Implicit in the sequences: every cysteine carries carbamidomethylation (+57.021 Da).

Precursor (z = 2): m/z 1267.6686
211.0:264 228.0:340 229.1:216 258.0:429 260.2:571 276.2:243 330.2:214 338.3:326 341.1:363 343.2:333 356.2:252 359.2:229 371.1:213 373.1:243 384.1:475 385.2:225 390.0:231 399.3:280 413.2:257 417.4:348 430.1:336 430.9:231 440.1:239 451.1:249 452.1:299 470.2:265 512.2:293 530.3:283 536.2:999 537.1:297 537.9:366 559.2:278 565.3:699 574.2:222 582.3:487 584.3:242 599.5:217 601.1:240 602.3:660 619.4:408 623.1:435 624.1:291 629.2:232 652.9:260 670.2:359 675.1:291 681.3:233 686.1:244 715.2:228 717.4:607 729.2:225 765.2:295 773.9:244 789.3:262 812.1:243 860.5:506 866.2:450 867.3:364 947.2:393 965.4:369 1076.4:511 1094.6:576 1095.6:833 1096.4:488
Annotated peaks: 619.4 is y5, 860.5 is y7, 384.1 is b3, 717.4 is b6, 947.2 is b8, 1076.4 is b9, 356.2 is a3, 413.2 is a4
Rank 1: RLNGFETEEAIITAEQIPTVFR [90%]
Mods: none
Calculated monoisotopic mass: 2533.3177 Da
Mass error: +2.0 ppm
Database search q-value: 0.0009
Protein match: Pyrrolidone-carboxylate peptidase (pcp, P28618)
Residues: 27-48
Species: Bacillus subtilis
Precursor neutral mass: 2533.323 Da
Stretches of unproven order: R1-N3, G4-E6, T7-E8, A10-E15, Q16-I17, P18-R22

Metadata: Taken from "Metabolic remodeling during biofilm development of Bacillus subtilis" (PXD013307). The sample was prepared from Bacillus subtilis subsp. subtilis NCIB 3610 = ATCC 6051 = DSM 10. Sample conditions: strain: NCIB 3610; material: pellicle biofilm cells; time: 28 h. Protein cleavage by trypsin. Dissociation method: HCD. Fragment m/z values are accurate only to about 0.5.